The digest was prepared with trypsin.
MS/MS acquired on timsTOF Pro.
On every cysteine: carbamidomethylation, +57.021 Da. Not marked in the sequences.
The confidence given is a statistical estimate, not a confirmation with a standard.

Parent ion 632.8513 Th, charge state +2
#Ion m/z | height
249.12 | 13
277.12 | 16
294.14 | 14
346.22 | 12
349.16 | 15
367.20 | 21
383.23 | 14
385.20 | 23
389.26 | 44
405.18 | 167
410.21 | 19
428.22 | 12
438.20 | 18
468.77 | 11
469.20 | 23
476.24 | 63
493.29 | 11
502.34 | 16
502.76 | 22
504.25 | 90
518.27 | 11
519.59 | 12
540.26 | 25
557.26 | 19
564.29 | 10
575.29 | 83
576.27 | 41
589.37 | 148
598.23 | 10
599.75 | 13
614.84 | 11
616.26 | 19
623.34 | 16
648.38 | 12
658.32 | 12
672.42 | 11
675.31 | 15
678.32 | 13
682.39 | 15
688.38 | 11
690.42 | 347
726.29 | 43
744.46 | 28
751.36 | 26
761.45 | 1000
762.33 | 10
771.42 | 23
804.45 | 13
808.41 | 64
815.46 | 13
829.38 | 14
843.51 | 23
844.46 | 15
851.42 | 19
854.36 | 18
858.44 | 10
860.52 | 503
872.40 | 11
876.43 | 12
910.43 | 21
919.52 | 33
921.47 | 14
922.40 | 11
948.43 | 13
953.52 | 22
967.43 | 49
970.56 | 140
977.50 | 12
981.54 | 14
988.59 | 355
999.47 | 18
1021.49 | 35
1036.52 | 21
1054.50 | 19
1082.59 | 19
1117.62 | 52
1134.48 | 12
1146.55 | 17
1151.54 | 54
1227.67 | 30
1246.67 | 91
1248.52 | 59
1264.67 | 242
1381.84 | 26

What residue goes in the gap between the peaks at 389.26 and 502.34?
Gap 113.08: leucine or isoleucine (L/I), residue mass 113.08.

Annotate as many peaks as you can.
389.26 (y3 +TIR) | 502.34 (y4 +I) | 589.37 (y5 +S) | 690.42 (y6 +T) | 761.45 (y7 +A) | 860.52 (y8 +V) | 988.59 (y9 +Q) | 1117.62 (y10 +E) | 277.12 (b2 +FE) | 405.18 (b3 +Q) | 504.25 (b4 +V) | 575.29 (b5 +A) | 977.50 (b9) | 970.56 (y9-H2O) | 658.32 (b6-H2O) | 858.44 (b8-H2O) | 428.22 (int. EQVA)

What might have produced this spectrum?
FEQVATSITIR [0.99]

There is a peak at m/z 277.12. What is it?
Peak at m/z 277.12, assigned b2: the first 2 residues (FE), charge 1+.

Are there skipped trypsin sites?
No, none.

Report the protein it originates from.
Myrosinase-binding protein (AM587_10016366, A0A0W8C255), residues 445 to 455 (not unique: other genes encoding it, 3).